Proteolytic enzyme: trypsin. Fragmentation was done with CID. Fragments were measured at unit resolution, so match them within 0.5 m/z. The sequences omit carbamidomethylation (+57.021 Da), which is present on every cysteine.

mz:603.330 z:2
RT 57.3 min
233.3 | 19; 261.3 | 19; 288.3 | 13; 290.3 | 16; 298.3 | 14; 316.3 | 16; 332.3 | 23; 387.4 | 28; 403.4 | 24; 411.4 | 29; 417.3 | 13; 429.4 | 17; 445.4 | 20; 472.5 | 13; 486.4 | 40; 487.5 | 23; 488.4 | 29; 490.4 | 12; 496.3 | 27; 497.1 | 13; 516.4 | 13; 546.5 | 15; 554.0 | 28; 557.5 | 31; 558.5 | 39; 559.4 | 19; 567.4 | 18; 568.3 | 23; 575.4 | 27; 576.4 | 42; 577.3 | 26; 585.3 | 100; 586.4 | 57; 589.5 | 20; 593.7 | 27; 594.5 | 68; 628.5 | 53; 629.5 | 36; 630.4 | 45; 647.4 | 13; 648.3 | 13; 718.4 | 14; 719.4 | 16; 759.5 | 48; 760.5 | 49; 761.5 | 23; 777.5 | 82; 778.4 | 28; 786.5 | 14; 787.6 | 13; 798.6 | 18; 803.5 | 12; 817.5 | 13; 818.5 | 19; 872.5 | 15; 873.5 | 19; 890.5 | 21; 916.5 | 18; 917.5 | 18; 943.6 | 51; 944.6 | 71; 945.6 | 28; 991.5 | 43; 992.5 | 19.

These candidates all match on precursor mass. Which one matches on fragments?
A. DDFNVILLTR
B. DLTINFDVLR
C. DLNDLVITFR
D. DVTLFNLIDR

Choice D, DVTLFNLIDR. b and y ions matched: 2 for A, 3 for B, 0 for C and 14 for D.

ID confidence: almost certain
Annotated peaks:
y2	290.3
y3	403.4
y4	516.4
y5	630.4
y6	777.5
y7	890.5
y8	991.5
y8^2+	496.3
b3	316.3
b4	429.4
b5	576.4
b7	803.5
b8	916.5
y7-H2O	872.5
y7-NH3	873.5
b3-H2O	298.3
b4-H2O	411.4
parent-H2O^2+	594.5
y6 isotope	778.4
y8 isotope	992.5